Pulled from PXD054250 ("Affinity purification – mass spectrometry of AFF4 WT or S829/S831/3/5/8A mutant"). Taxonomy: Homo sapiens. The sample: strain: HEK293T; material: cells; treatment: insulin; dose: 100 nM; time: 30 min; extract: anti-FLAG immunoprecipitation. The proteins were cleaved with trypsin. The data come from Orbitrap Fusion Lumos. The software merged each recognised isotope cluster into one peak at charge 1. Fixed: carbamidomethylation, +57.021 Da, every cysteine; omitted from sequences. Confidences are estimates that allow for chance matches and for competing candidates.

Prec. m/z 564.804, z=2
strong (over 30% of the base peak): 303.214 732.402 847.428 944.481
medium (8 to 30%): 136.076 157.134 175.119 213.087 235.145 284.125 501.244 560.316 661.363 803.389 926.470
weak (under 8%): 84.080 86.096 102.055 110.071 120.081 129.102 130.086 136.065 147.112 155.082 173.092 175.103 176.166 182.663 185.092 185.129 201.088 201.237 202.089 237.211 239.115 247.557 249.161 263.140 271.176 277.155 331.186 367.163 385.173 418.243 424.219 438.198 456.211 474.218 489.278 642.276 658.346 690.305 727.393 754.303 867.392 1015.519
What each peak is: y1+ at 175.119, y2+ at 303.214, y3+ at 418.243, y4+ at 489.278, y5+ at 560.316, y6+ at 661.363, y6++ at 331.186, y7+ at 732.402, y8+ at 847.428, y8++ at 424.219, y9+ at 944.481, y10+ at 1015.519, b2+ at 185.129, y9-H2O+ at 926.470, a2+ at 157.134, int(AT-H2O) at 155.082, int(AT) at 173.092, int(PD-CO) at 185.092, int(PD) at 213.087, int(APD) at 284.125, int(PDAT) at 385.173, int(PDATA) at 456.211, Imm-K-NH3 at 84.080, Imm-L/I at 86.096
Sequence: LAPDATAADKR, secure
Modified residues: none
Molecular formula: C47H81N15O17
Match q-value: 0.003
Source protein: AF4/FMR2 family member 4 (AFF4, Q9UHB7)
Protein positions: 987-997